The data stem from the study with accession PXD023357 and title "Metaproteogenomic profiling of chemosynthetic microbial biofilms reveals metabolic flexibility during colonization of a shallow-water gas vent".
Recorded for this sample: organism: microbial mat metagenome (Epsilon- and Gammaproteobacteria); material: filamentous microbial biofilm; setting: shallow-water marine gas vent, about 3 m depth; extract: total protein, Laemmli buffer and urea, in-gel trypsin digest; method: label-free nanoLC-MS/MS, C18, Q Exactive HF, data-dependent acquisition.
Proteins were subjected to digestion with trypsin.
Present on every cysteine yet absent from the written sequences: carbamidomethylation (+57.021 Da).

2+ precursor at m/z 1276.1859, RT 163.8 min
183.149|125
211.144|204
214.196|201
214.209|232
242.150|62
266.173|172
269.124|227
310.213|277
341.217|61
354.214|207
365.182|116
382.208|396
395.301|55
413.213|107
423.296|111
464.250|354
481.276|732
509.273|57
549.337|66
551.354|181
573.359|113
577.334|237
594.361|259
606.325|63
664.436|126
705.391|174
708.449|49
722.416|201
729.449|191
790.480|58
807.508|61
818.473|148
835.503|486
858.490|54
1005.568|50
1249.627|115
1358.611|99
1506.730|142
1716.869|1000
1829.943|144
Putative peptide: GNPLVIQLPIGAEEN[Deamidated]FEGVVDLVK (0.95)
Modified residues: deamidation on N15
Theoretical neutral mass: 2550.3581 Da
Mass error: -0.3 ppm
Bonds covered: 12 of 23
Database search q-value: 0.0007
Precursor neutral mass: 2550.357 Da
Order taken from the database: G1-P3, P9-I10, G11-E13, E14-N15, G18-V19, V20-K24
What each peak is:
573.359  y5
729.449  y7
858.490  y8
1005.568  y9
1249.627  y11
1506.730  y14
1716.869  y16
1829.943  y17
269.124  b3
382.208  b4
481.276  b5
594.361  b6
722.416  b7
835.503  b8
365.182  b4-NH3
464.250  b5-NH3
577.334  b6-NH3
705.391  b7-NH3
818.473  b8-NH3
354.214  a4
807.508  a8
183.149  PL-CO internal
211.144  PL internal
242.150  IQ internal
310.213  PLV internal
341.217  VIQ internal
423.296  PLVI internal
551.354  PLVIQ internal
664.436  PLVIQL internal